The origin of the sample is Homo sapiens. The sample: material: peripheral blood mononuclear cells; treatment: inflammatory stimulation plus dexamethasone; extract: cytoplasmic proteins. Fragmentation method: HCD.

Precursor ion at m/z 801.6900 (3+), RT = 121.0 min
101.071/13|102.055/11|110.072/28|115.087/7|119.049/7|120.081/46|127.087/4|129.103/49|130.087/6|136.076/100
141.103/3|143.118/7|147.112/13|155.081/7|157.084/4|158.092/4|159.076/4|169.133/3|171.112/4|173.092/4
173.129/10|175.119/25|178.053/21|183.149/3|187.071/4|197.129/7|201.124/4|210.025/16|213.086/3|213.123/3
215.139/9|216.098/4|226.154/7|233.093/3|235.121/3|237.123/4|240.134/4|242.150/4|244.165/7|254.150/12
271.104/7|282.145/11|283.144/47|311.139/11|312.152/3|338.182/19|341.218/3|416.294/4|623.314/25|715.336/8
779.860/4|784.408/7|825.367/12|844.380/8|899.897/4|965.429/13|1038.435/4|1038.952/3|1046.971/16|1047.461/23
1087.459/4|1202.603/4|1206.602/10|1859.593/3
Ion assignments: {"y1 +R": 175.119, "y2 +Y": 338.182, "y5 +VGE": 623.314, "y7 +SD": 825.367, "y9 +FD": 1087.459, "y12++ +SVR": 715.336, "y13++ +E": 779.860, "y14++ +E": 844.380, "y16++ +NQ": 965.429, "y17++ +Y": 1046.971, "b2 +YF": 311.139, "y1-NH3": 158.092, "y15-NH3++": 899.897, "a2": 283.144, "int GE-CO": 159.076, "int GE": 187.071, "imm Q": 101.071, "imm E": 102.055, "imm F": 120.081, "imm Y": 136.076}
Ranked matches:
  YFYNQEESVRFDSDVGEYR (0.99)
Modified residues: none | Matched intensity: 52% | Precursor neutral mass: 2402.048 Da | Residues the ladder does not order: Y1-F2, N4-Q5, S8-R10, F11-D12, S13-D14, V15-E17